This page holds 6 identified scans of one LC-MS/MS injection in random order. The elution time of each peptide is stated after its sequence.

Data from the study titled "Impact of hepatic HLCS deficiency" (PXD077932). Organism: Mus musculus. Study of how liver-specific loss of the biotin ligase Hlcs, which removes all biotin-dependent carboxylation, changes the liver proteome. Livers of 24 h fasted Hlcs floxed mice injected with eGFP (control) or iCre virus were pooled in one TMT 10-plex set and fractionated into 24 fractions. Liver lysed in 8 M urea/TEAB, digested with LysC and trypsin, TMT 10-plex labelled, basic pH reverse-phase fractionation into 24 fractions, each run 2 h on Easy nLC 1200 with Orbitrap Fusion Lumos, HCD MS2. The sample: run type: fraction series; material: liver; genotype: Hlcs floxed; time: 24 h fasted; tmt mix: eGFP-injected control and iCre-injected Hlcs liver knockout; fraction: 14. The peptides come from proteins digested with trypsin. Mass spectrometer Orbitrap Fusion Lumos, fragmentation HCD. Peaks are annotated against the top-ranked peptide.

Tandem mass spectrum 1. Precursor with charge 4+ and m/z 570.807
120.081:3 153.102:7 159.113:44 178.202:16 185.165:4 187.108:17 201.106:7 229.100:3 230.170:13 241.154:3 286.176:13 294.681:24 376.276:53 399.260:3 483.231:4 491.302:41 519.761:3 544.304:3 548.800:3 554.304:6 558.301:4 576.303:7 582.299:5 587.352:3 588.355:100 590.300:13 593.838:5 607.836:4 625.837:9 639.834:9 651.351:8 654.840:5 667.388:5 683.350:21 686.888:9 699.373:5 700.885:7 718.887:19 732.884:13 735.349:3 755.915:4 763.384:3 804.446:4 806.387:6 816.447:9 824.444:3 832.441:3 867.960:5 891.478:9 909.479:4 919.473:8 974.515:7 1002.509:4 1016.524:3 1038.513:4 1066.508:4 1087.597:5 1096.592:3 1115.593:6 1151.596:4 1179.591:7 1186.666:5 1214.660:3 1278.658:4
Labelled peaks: y1 +K(tmt) = 376.28; y2 +D = 491.30; y3 +P = 588.36; y3 2+ = 294.68; y5 +PM = 816.45; y11 2+ = 699.37; y12 2+ +L = 755.92; y13 2+ +H = 824.44; y14 2+ +S = 867.96; b2 +SV = 187.11; b3 +V = 286.18; b4 +L = 399.26; b10 = 1096.59; b10 2+ = 548.80; b12 2+ +PD = 654.84; b13 2+ +G = 683.35; b14 2+ +V = 732.88; a2 = 159.11; PM-CO internal = 201.11; PM internal = 229.10; cleaved tag = 230.17
Best hit: SVVLM(ox)SHLGRPDGVPMPDK(tmt) - almost certain
tR = 50.7 min

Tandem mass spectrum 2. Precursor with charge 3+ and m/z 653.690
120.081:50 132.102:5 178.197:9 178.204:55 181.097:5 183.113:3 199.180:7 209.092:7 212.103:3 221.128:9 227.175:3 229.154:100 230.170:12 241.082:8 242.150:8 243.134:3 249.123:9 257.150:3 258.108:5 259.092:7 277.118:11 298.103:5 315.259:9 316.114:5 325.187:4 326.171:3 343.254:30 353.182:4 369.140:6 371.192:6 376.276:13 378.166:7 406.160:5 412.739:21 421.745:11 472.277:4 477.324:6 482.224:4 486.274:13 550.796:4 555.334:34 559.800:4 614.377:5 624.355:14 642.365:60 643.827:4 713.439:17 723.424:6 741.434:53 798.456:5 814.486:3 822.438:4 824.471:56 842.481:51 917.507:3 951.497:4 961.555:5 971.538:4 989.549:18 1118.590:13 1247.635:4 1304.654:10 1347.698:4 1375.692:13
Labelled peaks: y1 +L = 132.10; y2 +P = 229.15; b1 +(tmt)-L = 343.25; b3 +PD = 555.33; b4 +S = 642.37; b5 +V = 741.43; b6 +T = 842.48; b7 +F = 989.55; b8 +E = 1118.59; b9 +E = 1247.64; b10 +G = 1304.65; b11 +A = 1375.69; b4-H2O = 624.36; b5-H2O = 723.42; b6-H2O = 824.47; b7-H2O = 971.54; a1 = 315.26; a5 = 713.44; a6 = 814.49; a7 = 961.56; a11 = 1347.70; LI-CO internal = 199.18; TF-CO internal = 221.13; LI internal = 227.18; EE-H2O internal = 241.08; GAL internal = 242.15; IE internal = 243.13; TF internal = 249.12; EGA internal = 258.11; EE internal = 259.09; FE internal = 277.12; EEG-H2O internal = 298.10; EEG internal = 316.11; EGAL internal = 371.19; TFE internal = 378.17; FEE internal = 406.16; immonium F = 120.08; cleaved tag = 230.17
Best hit: (tmt)-LPDSVTFEEGALIEPL - almost certain
tR = 78.1 min

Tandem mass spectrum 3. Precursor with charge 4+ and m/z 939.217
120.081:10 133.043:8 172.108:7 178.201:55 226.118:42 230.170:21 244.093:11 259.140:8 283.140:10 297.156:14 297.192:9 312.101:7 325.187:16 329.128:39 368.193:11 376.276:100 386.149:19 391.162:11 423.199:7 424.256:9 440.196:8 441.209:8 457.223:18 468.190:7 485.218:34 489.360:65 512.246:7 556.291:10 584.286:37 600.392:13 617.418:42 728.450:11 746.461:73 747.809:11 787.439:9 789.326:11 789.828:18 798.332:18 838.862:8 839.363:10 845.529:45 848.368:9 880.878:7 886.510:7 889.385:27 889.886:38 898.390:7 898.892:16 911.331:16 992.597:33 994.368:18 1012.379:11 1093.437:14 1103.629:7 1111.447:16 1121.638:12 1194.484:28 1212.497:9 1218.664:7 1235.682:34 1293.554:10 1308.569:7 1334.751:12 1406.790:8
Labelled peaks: y1 +K(tmt) = 376.28; y2 +L = 489.36; y3 +Q = 617.42; y4 +E = 746.46; y5 +V = 845.53; y6 +F = 992.60; y7 +E = 1121.64; y8 +N = 1235.68; y9 +V = 1334.75; b3 +C(cam)PA = 329.13; b4 +G = 386.15; b5 +V = 485.22; b6 +V = 584.29; b14 2+ = 747.81; b15 2+ +T = 798.33; b17 2+ +VT = 898.39; y3-NH3 = 600.39; y4-H2O = 728.45; y7-H2O = 1103.63; y8-NH3 = 1218.66; b15-H2O 2+ = 789.33; b16-H2O 2+ = 838.86; b17-H2O 2+ = 889.39; a1 = 133.04; a5 = 457.22; a6 = 556.29; PQ internal = 226.12; NE internal = 244.09; GPQ internal = 283.14; PQA internal = 297.16; PAGV internal = 325.19; PQAA internal = 368.19; NEF internal = 391.16; PAGVV internal = 424.26; immonium F = 120.08; cleaved tag = 230.17; b15-H2O 2+ M+1 = 789.83; b16-H2O 2+ M+1 = 839.36; b17-H2O 2+ M+1 = 889.89
Best hit: C(cam)PAGVVPAC(cam)HNSEDTVTISGPQAAVNEFVEQLK(tmt) - almost certain
tR = 71.7 min

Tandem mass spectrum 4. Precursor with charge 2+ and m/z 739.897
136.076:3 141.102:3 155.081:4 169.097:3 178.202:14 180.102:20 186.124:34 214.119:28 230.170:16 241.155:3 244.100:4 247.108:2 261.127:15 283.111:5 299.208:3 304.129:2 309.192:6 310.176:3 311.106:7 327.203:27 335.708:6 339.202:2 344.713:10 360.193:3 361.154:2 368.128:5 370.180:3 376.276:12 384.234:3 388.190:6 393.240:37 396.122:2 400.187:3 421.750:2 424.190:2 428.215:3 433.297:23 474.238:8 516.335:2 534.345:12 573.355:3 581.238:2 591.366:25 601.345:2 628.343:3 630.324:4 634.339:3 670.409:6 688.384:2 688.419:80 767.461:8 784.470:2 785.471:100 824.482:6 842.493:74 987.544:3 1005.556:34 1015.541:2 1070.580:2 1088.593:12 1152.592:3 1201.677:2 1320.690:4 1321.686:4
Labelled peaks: y1 +K(tmt) = 376.28; y2 +G = 433.30; y3 +T = 534.35; y4 +G = 591.37; y5 +P = 688.42; y6 +P = 785.47; y6 2+ = 393.24; y7 +G = 842.49; y7 2+ = 421.75; y8 +Y = 1005.56; y9 +M(ox) = 1152.59; b2 +NV = 214.12; b3 +L = 327.20; b4 +M(ox) = 474.24; y3-H2O = 516.34; y4-H2O = 573.36; y5-H2O = 670.41; y6-H2O = 767.46; y6-H2O 2+ = 384.23; y7-H2O = 824.48; y8-H2O = 987.54; y9-CH4SO = 1088.59; y10-CH4SO = 1201.68; b3-H2O = 309.19; b3-NH3 = 310.18; b6-CH4SO = 630.32; a2 = 186.12; a3 = 299.21; GP internal = 155.08; LM(ox) internal = 261.13; M(ox)Y-CO internal = 283.11; M(ox)Y internal = 311.11; VLM(ox) internal = 360.19; M(ox)YG internal = 368.13; LM(ox)Y internal = 424.19; immonium Y = 136.08; cleaved tag = 230.17
Best hit: NVLM(ox)YGPPGTGK(tmt) - almost certain
tR = 46.9 min

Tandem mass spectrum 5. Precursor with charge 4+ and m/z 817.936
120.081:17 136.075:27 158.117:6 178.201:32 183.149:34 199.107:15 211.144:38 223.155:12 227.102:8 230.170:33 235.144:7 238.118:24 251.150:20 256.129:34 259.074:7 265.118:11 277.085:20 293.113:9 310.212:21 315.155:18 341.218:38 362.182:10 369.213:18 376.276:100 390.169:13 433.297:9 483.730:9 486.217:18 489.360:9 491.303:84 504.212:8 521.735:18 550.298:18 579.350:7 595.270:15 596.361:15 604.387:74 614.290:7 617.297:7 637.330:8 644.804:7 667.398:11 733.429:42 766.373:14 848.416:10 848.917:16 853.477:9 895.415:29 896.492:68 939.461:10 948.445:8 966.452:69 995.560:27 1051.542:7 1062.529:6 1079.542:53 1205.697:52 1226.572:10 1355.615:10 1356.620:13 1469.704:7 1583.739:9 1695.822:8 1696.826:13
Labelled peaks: y1 +K(tmt) = 376.28; y2 +D = 491.30; y3 +L = 604.39; y4 +E = 733.43; y5 +Y = 896.49; y6 +V = 995.56; y8 +PI = 1205.70; b2 +HL = 251.15; b5 +EGL = 550.30; b6 +S = 637.33; b7 +E = 766.37; b8 +E = 895.42; b9 +A = 966.45; b9 2+ = 483.73; b10 +I = 1079.54; b11 +M(ox) = 1226.57; b12 +E = 1355.62; b15 +LNL = 1695.82; b15 2+ = 848.42; b3-H2O = 362.18; b9-H2O = 948.45; a2 = 223.16; a10 = 1051.54; LP-CO internal = 183.15; PT internal = 199.11; LP internal = 211.14; PTG-H2O internal = 238.12; PTG internal = 256.13; M(ox)E-H2O internal = 259.07; YE-CO internal = 265.12; M(ox)E internal = 277.09; YE internal = 293.11; PIV internal = 310.21; LNL internal = 341.22; LPTG internal = 369.21; IM(ox)E internal = 390.17; M(ox)ELN internal = 504.21; PTGIPI internal = 579.35; immonium Y = 136.08; cleaved tag = 230.17; b15 2+ M+1 = 848.92; b12 M+1 = 1356.62; b15 M+1 = 1696.83
Best hit: HLEGLSEEAIM(ox)ELNLPTGIPIVYELDK(tmt) - almost certain
tR = 78.4 min

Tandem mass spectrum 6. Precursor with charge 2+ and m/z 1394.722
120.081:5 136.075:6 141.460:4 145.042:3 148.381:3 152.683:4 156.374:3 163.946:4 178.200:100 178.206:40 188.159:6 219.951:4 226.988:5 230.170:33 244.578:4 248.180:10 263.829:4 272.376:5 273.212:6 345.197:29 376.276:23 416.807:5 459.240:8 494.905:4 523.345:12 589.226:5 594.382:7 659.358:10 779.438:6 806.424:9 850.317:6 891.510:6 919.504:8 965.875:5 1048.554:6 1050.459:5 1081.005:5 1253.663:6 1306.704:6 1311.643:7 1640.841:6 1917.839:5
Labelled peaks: y1 +K(tmt) = 376.28; y2 +F = 523.35; y3 +A = 594.38; y9 = 1253.66; b1 +(tmt)-N(deam) = 345.20; b2 +N = 459.24; b4 +LS = 659.36; b5 +F = 806.42; b6 +I = 919.50; b7 +E = 1048.55; a6 = 891.51; immonium F = 120.08; cleaved tag = 230.17
Best hit: (tmt)-N(deam)NLSFIETSALDSTNVEEAFK(tmt) - almost certain
tR = 75.0 min